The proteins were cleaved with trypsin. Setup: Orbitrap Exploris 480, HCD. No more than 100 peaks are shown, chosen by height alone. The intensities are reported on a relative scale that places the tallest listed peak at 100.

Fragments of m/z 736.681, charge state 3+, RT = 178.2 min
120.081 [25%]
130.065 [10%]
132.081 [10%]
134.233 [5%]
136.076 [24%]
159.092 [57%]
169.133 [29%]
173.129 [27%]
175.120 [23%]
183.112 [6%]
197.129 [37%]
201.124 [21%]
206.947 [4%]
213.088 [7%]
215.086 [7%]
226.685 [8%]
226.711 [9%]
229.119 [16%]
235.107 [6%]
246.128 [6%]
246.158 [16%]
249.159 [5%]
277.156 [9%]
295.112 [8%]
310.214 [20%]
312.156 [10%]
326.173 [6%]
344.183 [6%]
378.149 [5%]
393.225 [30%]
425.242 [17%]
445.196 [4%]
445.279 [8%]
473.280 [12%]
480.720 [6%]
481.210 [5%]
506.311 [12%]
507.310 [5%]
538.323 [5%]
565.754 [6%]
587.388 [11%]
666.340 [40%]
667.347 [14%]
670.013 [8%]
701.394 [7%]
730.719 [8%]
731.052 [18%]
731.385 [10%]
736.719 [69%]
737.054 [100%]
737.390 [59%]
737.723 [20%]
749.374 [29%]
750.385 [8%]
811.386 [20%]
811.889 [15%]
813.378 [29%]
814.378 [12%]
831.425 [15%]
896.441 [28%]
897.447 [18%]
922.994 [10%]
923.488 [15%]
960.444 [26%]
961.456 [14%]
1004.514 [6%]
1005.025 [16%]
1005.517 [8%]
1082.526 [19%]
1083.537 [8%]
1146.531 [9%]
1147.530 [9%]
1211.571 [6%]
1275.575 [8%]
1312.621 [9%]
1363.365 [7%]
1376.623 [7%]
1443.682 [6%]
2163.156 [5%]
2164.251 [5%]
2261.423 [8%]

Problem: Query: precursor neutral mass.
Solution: The m/z less the proton mass (1.00728), all multiplied by 3, is 2207.021 Da.

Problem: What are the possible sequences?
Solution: IDPVLYMTEWFM[Oxidation]C[Carbamidomethyl]IFAR [0.99]

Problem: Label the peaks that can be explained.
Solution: 120.08 (F immonium); 136.08 (Y immonium); 159.09 (W immonium); 169.13 (int PV-CO); 175.12 (y1); 197.13 (int PV); 201.12 (a2); 213.09 (int DP); 229.12 (b2); 246.16 (y2); 249.16 (int LY-CO); 277.16 (int LY); 295.11 (int YM); 310.21 (int PVL); 312.16 (int DPV); 326.17 (b3); 393.23 (y3); 425.24 (b4); 473.28 (int PVLY); 480.72 (y7^2); 506.31 (y4); 507.31 (y4+i); 538.32 (b5); 666.34 (y5); 667.35 (y5+i); 701.39 (b6); 749.37 (y6-CH4SO); 750.39 (y6-CH4SO+i); 813.38 (y6); 814.38 (y6+i); 960.44 (y7); 961.46 (y7+i); 1082.53 (y8-CH4SO); 1083.54 (y8-CH4SO+i); 1146.53 (y8); 1147.53 (y8+i); 1211.57 (y9-CH4SO); 1275.58 (y9); 1312.62 (y10-CH4SO); 1376.62 (y10)

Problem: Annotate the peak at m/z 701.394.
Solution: m/z 701.394 is b6: the first 6 residues (IDPVLY), charge 1+.

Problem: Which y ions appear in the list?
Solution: y1, y2, y3, y4, y5, y6, y7, y8, y9 and y10.